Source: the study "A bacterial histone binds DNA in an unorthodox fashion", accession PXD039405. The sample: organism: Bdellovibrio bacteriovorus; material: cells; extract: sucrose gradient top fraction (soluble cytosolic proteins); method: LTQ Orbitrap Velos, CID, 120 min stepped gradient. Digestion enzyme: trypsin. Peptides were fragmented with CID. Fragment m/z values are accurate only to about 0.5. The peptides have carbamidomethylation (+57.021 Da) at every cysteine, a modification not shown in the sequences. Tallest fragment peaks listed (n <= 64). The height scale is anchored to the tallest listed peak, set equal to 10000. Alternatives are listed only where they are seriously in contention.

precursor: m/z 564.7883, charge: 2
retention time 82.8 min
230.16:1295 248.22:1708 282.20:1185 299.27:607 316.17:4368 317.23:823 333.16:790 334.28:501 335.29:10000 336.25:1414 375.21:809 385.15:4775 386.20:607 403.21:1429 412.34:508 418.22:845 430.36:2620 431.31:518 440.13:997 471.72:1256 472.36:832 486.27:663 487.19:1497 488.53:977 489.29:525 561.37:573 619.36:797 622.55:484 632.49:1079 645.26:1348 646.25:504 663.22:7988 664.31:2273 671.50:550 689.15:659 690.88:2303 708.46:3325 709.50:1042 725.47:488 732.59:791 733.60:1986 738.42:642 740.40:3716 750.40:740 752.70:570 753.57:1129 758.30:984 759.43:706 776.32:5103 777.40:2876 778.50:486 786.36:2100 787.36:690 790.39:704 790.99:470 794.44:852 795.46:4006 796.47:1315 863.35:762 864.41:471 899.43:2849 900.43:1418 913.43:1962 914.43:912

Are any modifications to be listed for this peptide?
Yes, as follows: oxidation on M3.

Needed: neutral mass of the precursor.
First m/z − 1.00728, then × 2: 1127.562 Da.

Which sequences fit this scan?
EGM[+15.9949]SFLLSTK
How sure: 99%

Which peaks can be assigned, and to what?
* 335.29 = y3
* 776.32 = b7-H2O
* 316.17 = b3-H2O
* 795.46 = y7
* 708.46 = y6
* 777.40 = b7-H2O M+1
* 430.36 = y4-H2O
* 248.22 = y2
* 403.21 = b4-H2O
* 796.47 = y7 M+1
* 230.16 = y2-H2O
* 471.72 = y8(2+)
* 709.50 = y6 M+1
* 794.44 = b7
* 863.35 = b8-H2O
* 561.37 = y5
* 864.41 = b8-H2O M+1

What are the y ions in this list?
y2, y3, y5, y6, y7 and y8.

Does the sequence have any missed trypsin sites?
No missed cleavages.

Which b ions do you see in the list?
b7.

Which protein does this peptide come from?
Dihydrolipoyl dehydrogenase (B9G79_05640, A0A1Z3N6K9, Bdellovibrio bacteriovorus), residues 230 to 239; it is shared, with other genes numbering 2.